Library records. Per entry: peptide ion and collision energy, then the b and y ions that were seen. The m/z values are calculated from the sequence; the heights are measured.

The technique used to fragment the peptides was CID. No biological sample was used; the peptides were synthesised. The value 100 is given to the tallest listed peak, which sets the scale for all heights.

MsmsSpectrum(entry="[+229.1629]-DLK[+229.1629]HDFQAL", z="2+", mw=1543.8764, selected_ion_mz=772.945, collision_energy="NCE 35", mz_values=[1214.693,1200.694,1087.610,1067.625,952.598,815.539,730.352,707.398,671.880,607.850,600.851,534.316,478.266,476.803,458.281,345.197], intensity_values=[2,9,3,7,2,8,4,40,63,17,2,100,1,8,2,9], ion=["b6","y8","y7","b5","b4","b3","y6","b8++","b7++","b6++","y8++","b5++","y4","b4++","b2","b1"])

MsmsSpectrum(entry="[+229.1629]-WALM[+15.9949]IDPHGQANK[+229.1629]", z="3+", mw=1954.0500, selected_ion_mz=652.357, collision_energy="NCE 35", mz_values=[980.547,975.517,860.490,747.406,746.436,733.377,697.858,689.414,633.829,604.833,600.371,561.356,490.319,442.251,416.250,376.276,345.211], intensity_values=[1,78,1,8,21,3,3,4,7,4,2,6,100,7,1,3,2], ion=["y7","b6","b5","b4","y5","b11++","b10++","y4","b9++","y9++","b3","y3","y2","y6++","b1","y1","y4++"])

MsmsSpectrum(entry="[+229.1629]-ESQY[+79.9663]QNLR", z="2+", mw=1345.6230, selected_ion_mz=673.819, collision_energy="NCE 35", mz_values=[1172.519,1059.435,988.425,945.392,901.393,817.333,773.334,574.303,530.305,494.716,451.200,446.245,402.246,387.171,359.213,288.203], intensity_values=[92,61,100,40,10,38,67,79,33,6,1,32,13,2,90,23], ion=["b7","b6","y7","b5","y6","b4","y5","b3","y4","y7++","y6++","b2","y3","y5++","b1","y2"])